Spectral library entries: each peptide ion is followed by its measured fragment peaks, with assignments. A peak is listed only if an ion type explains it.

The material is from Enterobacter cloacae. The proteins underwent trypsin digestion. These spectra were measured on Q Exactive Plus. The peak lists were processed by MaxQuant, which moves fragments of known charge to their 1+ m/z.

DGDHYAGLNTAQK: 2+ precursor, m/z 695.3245
110.0718; 100 [imm. H]
425.1447; 73 [b4]
965.4993; 65 [y9]
129.1028; 58 [y1-H2O]
551.7886; 53 [y10²⁺]
802.4443; 51 [y8]
731.4075; 49 [y7]
397.1463; 40 [a4]
275.1713; 34 [y2]
943.3970; 26 [b9]
147.1132; 25 [y1]
686.3218; 23 [precursor-H2O²⁺]
258.1458; 22 [y2-NH3]
257.1609; 18 [y2-H2O]
101.0717; 16 [imm. Q]
Confidence: confident

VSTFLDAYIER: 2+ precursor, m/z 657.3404
766.3747; 100 [y6]
879.4589; 86 [y7]
651.3480; 53 [y5]
1026.5278; 50 [y8]
1127.5764; 30 [y9]
270.1454; 28 [b3-H2O]
1214.6072; 25 [y10]
221.1289; 23 [internal-TF-CO]
580.3107; 19 [y4]
120.0812; 18 [imm. F]
175.1194; 16 [y1]
159.1132; 13 [a2]
1109.5656; 13 [y9-H2O]
249.1238; 12 [internal-TF]
187.1081; 12 [b2]
318.1451; 10 [internal-STF-H2O]
231.1137; 7 [internal-TF-H2O]
233.1655; 6 [internal-FL-CO]
169.0976; 6 [b2-H2O]
304.1618; 6 [y2]
344.1976; 5 [internal-TFL-H2O]
336.1558; 5 [internal-STF]
136.0760; 5 [imm. Y]
261.1602; 5 [internal-FL]
288.1550; 5 [b3]
171.0768; 3 [internal-ST-H2O]
407.2307; 3 [a4]
449.2426; 3 [internal-STFL]
376.1875; 3 [internal-FLD]
362.2068; 3 [internal-TFL]
350.1359; 3 [internal-DAY]
189.0871; 3 [internal-ST]
1196.5978; 2 [y10-H2O]
229.1176; 2 [internal-LD]
400.2205; 2 [y3-NH3]
201.1240; 2 [internal-LD-CO]
161.0924; 2 [internal-ST-CO]
435.2255; 2 [b4]
102.0555; 2 [imm. E]
431.2304; 2 [y7-H2O²⁺]
Confidence: confident